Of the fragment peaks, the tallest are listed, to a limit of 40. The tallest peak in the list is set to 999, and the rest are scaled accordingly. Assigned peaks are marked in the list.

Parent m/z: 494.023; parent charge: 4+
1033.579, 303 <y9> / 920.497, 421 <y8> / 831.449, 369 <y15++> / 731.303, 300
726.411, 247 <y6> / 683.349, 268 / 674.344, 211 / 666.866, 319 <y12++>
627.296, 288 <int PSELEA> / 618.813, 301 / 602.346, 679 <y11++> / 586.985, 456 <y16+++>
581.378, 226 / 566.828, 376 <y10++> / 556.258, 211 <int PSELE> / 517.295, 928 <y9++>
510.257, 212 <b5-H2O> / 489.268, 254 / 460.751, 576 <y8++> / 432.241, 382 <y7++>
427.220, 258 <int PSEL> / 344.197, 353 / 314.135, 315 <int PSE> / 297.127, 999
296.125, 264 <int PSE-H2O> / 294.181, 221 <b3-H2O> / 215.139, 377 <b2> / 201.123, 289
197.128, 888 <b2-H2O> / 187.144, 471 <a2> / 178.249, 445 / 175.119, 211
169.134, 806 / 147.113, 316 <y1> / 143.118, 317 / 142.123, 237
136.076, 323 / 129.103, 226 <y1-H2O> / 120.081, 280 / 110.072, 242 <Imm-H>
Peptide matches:
- LTPSELEAVLGHELTHVK (prob. 99%)
Modifications: none
Molecular formula: C88H145N23O28
Intensity explained: 62%
Bonds covered: 10 of 17
Residues whose order the peaks leave open: L1-T2, S4-L6, E13-V17

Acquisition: The biological material was derived from Moorella thermoacetica ATCC 39073. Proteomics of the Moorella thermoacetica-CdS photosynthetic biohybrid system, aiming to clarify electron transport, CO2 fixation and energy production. Digestion protease: trypsin. For these measurements the instrument was Orbitrap Fusion Lumos and fragmentation was done by HCD.